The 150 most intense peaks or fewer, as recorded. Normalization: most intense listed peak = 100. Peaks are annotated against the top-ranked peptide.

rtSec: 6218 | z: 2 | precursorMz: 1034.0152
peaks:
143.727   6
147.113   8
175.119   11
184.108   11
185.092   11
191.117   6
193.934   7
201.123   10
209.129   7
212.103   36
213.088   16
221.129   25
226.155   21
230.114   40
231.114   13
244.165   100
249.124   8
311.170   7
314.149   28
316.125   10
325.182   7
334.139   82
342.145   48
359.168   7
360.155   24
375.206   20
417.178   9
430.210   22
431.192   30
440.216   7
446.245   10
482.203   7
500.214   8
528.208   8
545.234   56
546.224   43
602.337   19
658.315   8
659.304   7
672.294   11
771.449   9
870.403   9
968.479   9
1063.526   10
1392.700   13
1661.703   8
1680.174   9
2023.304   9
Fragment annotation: y1 +K = 147.11, y2 +P = 244.17, y3 +M = 375.21, y4 +A = 446.25, y6 +GV = 602.34, y10 = 1063.53, b2 +QT = 230.11, y2-H2O = 226.16, b2-H2O = 212.10, b2-NH3 = 213.09, b3-H2O = 359.17, b3-NH3 = 360.16, b4-H2O = 430.21, b4-NH3 = 431.19, b5-H2O = 545.23, b5-NH3 = 546.22, b6-H2O = 658.32, b6-NH3 = 659.30, internal-TV = 201.12, internal-TF-CO = 221.13, internal-TF-H2O = 231.11, internal-TF = 249.12, internal-FAD = 334.14
Proposed sequence: QTFADIGATVAENFGVAMPK - fairly high, 90%
Mods: none
Formula: C92H143N23O29S
Calculated mass: 2066.0143 Da
Precursor mass error: +0.8 ppm
Explained intensity: 69%
From protein: Phosphopentomutase (deoB, A0A0B6AKT0)
Taxon: Priestia megaterium
Neutral mass: 2066.016 Da

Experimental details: Organism(s): Priestia megaterium NBRC 15308 = ATCC 14581. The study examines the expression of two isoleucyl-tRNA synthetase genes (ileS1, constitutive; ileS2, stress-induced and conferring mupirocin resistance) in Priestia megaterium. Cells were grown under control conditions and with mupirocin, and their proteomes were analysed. Sample details: strain: NBRC 15308 (ATCC 14581). enzyme=trypsin. Spectra were acquired on Q Exactive.